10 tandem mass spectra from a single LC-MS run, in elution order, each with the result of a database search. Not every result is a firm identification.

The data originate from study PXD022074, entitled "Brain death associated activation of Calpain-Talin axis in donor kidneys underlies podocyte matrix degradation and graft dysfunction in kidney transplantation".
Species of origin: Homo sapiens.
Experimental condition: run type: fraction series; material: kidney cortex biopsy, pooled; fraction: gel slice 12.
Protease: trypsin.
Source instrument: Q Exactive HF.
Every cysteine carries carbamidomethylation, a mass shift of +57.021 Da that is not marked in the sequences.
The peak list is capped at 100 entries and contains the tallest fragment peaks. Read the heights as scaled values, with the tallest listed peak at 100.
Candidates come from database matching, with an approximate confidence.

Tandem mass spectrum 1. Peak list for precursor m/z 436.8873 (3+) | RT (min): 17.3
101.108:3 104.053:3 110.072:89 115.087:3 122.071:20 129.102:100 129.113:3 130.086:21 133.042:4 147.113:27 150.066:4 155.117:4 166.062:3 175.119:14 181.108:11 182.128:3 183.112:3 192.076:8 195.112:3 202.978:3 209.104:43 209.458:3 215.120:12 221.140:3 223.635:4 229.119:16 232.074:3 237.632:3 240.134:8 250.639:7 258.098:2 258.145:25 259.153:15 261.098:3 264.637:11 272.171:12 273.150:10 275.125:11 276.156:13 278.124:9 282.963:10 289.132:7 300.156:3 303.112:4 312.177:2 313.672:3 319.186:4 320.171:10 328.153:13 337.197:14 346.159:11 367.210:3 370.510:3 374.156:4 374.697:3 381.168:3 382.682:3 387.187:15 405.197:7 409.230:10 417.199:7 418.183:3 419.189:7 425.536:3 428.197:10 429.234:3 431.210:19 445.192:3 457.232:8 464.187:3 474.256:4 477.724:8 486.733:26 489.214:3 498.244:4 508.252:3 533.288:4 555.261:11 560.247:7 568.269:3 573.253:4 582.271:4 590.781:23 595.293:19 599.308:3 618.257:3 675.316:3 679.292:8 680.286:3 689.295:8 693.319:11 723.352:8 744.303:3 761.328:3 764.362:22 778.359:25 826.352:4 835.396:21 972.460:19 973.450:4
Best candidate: KAHHAACKEEK
Conf.: secure, 99%
Mods: only the fixed ones; Molecular formula: C54H89N19O17S; Calculated mass: 1307.6405 Da; Protein match: Protein kinase C and casein kinase substrate in neurons protein 2 (PACSIN2, Q9UNF0)
Annotation: [(147.113, "y1"), (276.156, "y2"), (405.197, "y3"), (533.288, "y4"), (693.319, "y5"), (764.362, "y6"), (382.682, "y6^2"), (835.396, "y7"), (972.460, "y8"), (486.733, "y8^2"), (555.261, "y9^2"), (370.510, "y9^3"), (590.781, "y10^2"), (337.197, "b3"), (474.256, "b4"), (237.632, "b4^2"), (273.150, "b5^2"), (129.102, "y1-H2O"), (130.086, "y1-NH3"), (258.145, "y2-H2O"), (387.187, "y3-H2O"), (675.316, "y5-H2O"), (477.724, "y8-H2O^2"), (582.271, "y10-NH3^2"), (182.128, "b2-H2O"), (183.112, "b2-NH3"), (319.186, "b3-H2O"), (320.171, "b3-NH3"), (457.232, "b4-NH3"), (229.119, "b4-NH3^2"), (264.637, "b5-NH3^2"), (599.308, "b6-NH3"), (300.156, "b6-NH3^2"), (508.252, "b9-H2O^2"), (573.253, "b10-NH3^2"), (101.108, "a1"), (431.210, "prec-NH3^3"), (181.108, "internal AH-CO"), (209.104, "internal AH"), (232.074, "internal AC"), (275.125, "internal HH"), (289.132, "internal CK"), (303.112, "internal AAC"), (346.159, "internal AHH"), (417.199, "internal AHHA"), (489.214, "internal ACKE"), (110.072, "immonium H"), (133.042, "immonium C(cam)")]

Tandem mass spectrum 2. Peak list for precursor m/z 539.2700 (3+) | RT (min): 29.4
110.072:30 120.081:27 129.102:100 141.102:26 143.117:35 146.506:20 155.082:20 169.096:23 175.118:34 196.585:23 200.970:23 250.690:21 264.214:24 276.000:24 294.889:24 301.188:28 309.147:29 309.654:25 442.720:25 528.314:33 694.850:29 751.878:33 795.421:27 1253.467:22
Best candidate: unknown

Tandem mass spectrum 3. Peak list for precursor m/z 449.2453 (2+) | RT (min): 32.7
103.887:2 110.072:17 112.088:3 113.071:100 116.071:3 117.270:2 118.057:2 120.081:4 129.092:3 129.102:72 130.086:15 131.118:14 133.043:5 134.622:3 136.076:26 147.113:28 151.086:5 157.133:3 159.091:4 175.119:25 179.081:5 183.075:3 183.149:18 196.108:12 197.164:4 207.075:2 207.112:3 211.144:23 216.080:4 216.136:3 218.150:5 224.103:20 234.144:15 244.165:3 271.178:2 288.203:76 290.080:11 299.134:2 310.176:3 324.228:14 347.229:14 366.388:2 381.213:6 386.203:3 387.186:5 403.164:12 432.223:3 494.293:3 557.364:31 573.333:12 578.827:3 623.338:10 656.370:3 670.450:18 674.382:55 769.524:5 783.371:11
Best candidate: no reliable match

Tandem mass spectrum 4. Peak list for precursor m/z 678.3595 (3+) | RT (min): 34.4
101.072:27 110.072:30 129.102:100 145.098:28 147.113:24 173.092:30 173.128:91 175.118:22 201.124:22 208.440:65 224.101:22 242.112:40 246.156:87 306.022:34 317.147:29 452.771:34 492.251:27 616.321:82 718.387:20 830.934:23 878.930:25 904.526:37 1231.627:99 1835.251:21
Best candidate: ATSISTQLPDDPAKTTMKK
Conf.: probable, 90%
Mods: none; Molecular formula: C86H149N23O31S; Calculated mass: 2032.0511 Da; Protein match: Dynactin subunit 4 (DCTN4, Q9UJW0)
Annotation: [(147.113, "y1"), (904.526, "y8"), (452.771, "y8^2"), (1231.627, "y11"), (616.321, "y11^2"), (830.934, "y15^2"), (173.092, "b2"), (129.102, "y1-H2O"), (242.112, "b3-H2O"), (145.098, "a2"), (317.147, "internal STQ"), (101.072, "immonium Q")]

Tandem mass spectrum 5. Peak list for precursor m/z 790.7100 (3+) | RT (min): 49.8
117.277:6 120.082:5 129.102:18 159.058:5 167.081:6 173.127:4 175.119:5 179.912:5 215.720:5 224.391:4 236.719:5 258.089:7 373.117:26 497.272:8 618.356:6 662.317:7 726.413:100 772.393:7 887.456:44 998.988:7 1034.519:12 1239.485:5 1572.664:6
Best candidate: not identified

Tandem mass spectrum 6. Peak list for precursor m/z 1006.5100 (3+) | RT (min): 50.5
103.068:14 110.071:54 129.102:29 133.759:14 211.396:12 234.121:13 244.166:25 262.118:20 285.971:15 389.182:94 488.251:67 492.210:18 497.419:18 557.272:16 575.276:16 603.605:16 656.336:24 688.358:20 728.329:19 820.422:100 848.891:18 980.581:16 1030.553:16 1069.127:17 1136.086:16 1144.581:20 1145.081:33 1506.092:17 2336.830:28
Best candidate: no peptide assigned

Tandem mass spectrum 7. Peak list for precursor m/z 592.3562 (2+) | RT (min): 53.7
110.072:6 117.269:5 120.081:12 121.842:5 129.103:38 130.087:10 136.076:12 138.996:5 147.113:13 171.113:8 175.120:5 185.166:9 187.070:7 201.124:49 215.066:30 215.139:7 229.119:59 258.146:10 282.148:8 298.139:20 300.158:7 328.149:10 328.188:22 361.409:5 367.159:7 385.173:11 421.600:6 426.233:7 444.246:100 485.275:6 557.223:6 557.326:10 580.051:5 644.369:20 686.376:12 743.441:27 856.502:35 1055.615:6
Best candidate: DLVIVAANLQK
Conf.: probable, 95%
Mods: none; Molecular formula: C53H94N14O16; Calculated mass: 1182.6972 Da; Protein match: Serine/threonine-protein kinase OSR1 (OXSR1, O95747)
Annotation: [(147.113, "y1"), (644.369, "y6"), (743.441, "y7"), (229.119, "b2"), (328.188, "b3"), (129.103, "y1-H2O"), (130.087, "y1-NH3"), (258.146, "y2-NH3"), (485.275, "y4-NH3"), (201.124, "a2")]

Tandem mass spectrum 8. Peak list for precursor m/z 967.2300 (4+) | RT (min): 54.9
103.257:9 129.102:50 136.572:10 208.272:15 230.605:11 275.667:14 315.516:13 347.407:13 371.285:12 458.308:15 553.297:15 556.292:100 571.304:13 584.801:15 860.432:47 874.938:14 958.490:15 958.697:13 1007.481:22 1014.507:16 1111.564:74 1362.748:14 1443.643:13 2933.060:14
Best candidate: none found

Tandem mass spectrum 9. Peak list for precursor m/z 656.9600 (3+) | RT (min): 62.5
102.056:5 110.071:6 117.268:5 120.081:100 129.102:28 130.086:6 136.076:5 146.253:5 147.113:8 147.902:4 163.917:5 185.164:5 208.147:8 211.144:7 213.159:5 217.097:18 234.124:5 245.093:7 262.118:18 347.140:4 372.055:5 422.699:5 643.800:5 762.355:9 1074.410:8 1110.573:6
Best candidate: unknown

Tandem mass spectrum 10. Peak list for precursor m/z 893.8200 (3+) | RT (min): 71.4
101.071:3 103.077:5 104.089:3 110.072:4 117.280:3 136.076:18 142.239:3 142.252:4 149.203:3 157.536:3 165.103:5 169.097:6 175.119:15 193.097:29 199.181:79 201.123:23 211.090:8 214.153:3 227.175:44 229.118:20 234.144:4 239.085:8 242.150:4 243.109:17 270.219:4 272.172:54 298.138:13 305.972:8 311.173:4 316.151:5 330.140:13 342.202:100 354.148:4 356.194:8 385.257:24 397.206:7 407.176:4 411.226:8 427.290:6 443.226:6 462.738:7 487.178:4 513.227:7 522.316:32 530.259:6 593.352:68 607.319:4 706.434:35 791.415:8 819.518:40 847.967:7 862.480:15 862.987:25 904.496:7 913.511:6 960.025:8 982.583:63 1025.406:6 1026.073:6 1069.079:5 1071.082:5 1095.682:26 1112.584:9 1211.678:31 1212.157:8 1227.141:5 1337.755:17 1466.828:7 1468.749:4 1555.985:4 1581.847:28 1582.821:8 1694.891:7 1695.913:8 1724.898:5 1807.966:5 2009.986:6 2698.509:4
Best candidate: none found